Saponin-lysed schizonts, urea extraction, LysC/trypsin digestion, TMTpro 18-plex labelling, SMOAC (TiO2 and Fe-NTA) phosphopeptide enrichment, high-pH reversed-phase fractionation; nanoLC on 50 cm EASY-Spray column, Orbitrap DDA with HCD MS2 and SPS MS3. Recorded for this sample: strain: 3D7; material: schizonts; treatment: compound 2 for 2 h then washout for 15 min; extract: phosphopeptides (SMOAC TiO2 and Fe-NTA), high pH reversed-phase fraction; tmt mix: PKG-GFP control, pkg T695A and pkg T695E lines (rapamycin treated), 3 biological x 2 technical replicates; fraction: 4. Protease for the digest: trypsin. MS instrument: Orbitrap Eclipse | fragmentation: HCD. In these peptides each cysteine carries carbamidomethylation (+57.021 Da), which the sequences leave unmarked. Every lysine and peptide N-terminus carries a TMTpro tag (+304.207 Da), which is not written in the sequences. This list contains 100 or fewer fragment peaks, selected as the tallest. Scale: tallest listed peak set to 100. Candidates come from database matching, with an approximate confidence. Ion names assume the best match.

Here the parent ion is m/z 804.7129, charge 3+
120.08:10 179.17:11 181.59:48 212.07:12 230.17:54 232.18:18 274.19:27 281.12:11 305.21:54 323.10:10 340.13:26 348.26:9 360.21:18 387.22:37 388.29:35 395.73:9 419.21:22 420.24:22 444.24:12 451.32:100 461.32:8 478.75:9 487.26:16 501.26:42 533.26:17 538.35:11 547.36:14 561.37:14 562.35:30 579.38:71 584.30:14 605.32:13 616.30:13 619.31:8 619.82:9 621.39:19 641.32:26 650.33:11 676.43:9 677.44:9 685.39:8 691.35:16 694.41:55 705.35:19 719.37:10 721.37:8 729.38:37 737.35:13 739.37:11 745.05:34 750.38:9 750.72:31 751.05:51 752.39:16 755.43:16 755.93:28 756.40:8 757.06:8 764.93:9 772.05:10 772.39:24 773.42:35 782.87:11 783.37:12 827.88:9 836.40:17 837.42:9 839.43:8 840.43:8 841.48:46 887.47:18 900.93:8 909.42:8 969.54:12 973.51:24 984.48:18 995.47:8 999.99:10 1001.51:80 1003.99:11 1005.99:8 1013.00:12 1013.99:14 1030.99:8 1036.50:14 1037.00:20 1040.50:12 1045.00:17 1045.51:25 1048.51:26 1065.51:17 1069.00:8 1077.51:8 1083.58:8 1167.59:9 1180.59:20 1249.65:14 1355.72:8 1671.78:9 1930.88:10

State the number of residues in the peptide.
It contains 14 residues.

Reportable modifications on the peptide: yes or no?
Modified: yes (oxidation on M3 and phosphorylation on S8).

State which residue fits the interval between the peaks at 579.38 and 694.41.
Observed 115.03, residue mass 115.03, matched to aspartate (D).

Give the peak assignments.
y1 451.32; b6-CH4SO 1001.51; y2 579.38; y3 694.41; cleaved tag 305.21; y4 841.48; b4-CH4SO 773.42; y2-NH3 562.35; p-H3PO4+++ 13C 772.39; b4++ 419.21; b5-CH4SO 887.47; b6++ 533.26; b6 1065.51; a2 547.36; y2-H2O 561.37; y8-H3PO4 1249.65; b10-H3PO4++ 737.35; b8-H3PO4++ 616.30; y5 969.54; y10-H3PO4++ 739.37; imm F 120.08; p-H3PO4+++ 772.05; b4 837.42; b1 461.32; y6 1083.58

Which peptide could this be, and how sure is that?
RNM[Oxidation]DNNPS[Phospho]NQFDQK
Reliability: confident
Lower-ranked matches: none in contention

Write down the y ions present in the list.
y1, y2, y3, y4, y5 and y6.

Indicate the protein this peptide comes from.
NOT family protein, putative (PF3D7_1417200, Q8ILS4), residues 2402 to 2415.